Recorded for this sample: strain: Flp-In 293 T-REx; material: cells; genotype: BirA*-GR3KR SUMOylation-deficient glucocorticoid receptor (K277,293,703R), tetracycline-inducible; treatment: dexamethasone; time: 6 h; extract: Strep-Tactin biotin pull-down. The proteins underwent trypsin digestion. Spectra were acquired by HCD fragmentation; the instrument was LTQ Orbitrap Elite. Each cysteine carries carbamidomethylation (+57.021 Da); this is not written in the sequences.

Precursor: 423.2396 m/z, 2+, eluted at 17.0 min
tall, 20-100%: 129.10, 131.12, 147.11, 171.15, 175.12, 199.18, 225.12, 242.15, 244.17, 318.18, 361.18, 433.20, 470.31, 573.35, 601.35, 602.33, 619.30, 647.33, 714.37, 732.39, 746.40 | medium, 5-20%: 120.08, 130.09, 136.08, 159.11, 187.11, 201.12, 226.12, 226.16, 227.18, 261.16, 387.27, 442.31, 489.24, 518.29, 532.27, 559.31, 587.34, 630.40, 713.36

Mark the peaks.
147.11 is y1 +K, 261.16 is y2 +N, 318.18 is y3 +G, 433.20 is y4 +D, 532.27 is y5 +V, 619.30 is y6 +S, 732.39 is y7 +L, 227.18 is b2 +IL, 129.10 is y1-H2O, 130.09 is y1-NH3, 199.18 is a2

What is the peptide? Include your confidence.
ILSVDGNK
Chance of being right: 0.99

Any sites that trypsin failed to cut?
There are none.